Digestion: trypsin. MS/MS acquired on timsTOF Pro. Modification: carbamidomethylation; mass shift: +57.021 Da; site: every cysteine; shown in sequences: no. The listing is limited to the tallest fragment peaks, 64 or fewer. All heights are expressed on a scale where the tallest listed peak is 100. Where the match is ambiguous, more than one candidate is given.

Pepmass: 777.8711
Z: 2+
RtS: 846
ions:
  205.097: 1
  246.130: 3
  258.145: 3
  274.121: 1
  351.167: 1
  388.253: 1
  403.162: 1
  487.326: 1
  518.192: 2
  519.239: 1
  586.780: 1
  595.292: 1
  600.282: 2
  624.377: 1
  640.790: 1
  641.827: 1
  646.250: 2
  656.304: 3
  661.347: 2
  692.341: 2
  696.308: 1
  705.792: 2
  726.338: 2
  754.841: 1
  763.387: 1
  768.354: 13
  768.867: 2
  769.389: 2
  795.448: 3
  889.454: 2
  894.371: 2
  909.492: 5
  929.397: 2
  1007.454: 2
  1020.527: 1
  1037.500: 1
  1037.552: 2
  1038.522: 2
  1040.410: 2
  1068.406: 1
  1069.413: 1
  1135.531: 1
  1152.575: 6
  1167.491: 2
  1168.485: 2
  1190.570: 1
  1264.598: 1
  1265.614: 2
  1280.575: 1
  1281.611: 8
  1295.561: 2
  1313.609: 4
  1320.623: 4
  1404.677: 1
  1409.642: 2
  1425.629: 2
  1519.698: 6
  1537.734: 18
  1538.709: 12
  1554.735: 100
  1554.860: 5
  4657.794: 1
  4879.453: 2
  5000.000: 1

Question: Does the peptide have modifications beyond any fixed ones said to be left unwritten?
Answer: No modification to report.

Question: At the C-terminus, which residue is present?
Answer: Lysine, K.

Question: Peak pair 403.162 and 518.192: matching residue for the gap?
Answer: A gap of 115.030 fits aspartate (D), residue mass 115.027.

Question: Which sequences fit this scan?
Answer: CIEDQNGNHVIQK, probability 99%

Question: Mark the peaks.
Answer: a2 246.130 | y2-NH3 258.145 | b2 274.121 | y3 388.253 | b3 403.162 | y4 487.326 | b4 518.192 | y5 624.377 | b11^2 640.790 | b5 646.250 | b12-NH3^2 696.308 | precursor-H2O^2 768.867 | y7 795.448 | y8 909.492 | y9-NH3 1020.527 | y9 1037.552 | b9 1068.406 | b9 13C 1069.413 | y10-NH3 1135.531 | y10 1152.575 | b10 1167.491 | b10 13C 1168.485 | y11-NH3 1264.598 | b11 1280.575 | y11 1281.611 | precursor 1554.735

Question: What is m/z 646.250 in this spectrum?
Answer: The peak at m/z 646.250 comes from b5, that is, the first 5 residues (CIEDQ), charge 1+.

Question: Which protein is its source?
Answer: Uncharacterized protein (EDS130_LOCUS24200, A0A814UYR1, Adineta ricciae), residues 1647 to 1659 (shared; other genes: 17).